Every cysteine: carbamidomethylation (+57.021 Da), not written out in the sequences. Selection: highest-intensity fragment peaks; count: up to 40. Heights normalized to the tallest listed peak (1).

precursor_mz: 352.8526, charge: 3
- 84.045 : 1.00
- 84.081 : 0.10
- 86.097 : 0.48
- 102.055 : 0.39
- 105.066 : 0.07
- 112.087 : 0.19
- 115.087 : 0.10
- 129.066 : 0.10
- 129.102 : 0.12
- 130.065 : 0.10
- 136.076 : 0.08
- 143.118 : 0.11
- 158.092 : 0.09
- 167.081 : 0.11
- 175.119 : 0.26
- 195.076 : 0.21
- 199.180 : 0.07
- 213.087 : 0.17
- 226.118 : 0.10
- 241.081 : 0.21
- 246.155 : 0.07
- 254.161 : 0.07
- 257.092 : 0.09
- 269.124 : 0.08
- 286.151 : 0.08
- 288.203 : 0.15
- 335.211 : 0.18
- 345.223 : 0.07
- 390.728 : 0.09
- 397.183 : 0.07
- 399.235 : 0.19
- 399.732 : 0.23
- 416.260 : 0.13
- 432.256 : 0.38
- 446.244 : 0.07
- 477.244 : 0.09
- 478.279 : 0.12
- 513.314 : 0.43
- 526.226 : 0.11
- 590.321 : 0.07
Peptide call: EEERPQIR
Confidence: 99%
Modified residues: none
Theoretical neutral mass: 1055.5360 Da
Error: -0.0 ppm
Cleavages seen: 6 of 7
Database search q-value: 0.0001
Protein: Unconventional myosin-Va (Myo5a, Q99104)
Position in protein: 1190-1197
Species: Mus musculus
Assigned peaks: y(1) +R 175.119, y(2) +I 288.203, y(3) +Q 416.260, y(4) +P 513.314, y(5)++ +R 335.211, y(6)++ +E 399.732, y(1)-NH3 158.092, y(3)-NH3 399.235, y(6)-H2O++ 390.728, b(2)-H2O 241.081, b(4)-H2O 526.226, a(1) 102.055, int(PQ) 226.118, int(RP) 254.161, int(ER) 286.151, immonium E-H2O 84.045, immonium L/I 86.097, immonium R-NH3 112.087

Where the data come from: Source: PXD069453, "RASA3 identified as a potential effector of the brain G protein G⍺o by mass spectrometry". The sample is from Mus musculus. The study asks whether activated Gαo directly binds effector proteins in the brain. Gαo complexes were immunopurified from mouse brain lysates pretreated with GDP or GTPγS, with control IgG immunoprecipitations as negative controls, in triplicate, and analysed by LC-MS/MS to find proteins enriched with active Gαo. Conditions of this sample: material: whole brain lysate immunoprecipitate; treatment: anti-Gαo IP, GTPγS; dose: 100 µM nucleotide; extract: gel plug in-gel tryptic digest. The peptides come from proteins digested with trypsin. Fragment spectra were generated by HCD and measured on Q Exactive Plus.